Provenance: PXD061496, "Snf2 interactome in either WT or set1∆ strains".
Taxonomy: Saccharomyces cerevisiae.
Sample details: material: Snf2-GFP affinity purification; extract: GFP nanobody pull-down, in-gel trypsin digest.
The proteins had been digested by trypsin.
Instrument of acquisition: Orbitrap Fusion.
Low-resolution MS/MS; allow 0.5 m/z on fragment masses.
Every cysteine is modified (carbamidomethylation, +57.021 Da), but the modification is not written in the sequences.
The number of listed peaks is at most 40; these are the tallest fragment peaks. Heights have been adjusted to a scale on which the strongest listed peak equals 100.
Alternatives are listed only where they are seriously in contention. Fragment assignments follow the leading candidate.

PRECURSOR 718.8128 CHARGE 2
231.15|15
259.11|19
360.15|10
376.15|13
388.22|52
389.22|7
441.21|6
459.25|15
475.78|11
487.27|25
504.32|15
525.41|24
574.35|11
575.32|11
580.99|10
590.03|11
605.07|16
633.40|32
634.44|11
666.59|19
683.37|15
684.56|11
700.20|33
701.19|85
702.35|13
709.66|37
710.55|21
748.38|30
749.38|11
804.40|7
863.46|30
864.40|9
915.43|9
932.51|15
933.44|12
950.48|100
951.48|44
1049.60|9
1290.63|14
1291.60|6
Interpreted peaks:
376.15	y3
504.32	y4
633.40	y5
748.38	y6
863.46	y7
950.48	y8
475.78	y8^2
1049.60	y9
525.41	y9^2
590.03	y10^2
259.11	b2
388.22	b3
487.27	b4
574.35	b5
804.40	b7
1290.63	b11
932.51	y8-H2O
580.99	y10-H2O^2
915.43	b8-H2O
231.15	a2
360.15	a3
459.25	a4
709.66	parent-H2O^2
389.22	b3 M+1
634.44	y5 M+1
749.38	y6 M+1
864.40	y7 M+1
951.48	y8 M+1
1291.60	b11 M+1
Possible sequences:
#1 (pyro)-QFEVSDDEKNDK (confident)
Monoisotopic mass: 1435.6103 Da
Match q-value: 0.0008
Protein: Transcription regulatory protein SNF2 (SNF2, P22082)
Protein positions: 1371-1382
Organism: Saccharomyces cerevisiae
Measured neutral mass: 1435.611 Da
Order not fixed by the main ion series: Q1-F2, N10-D11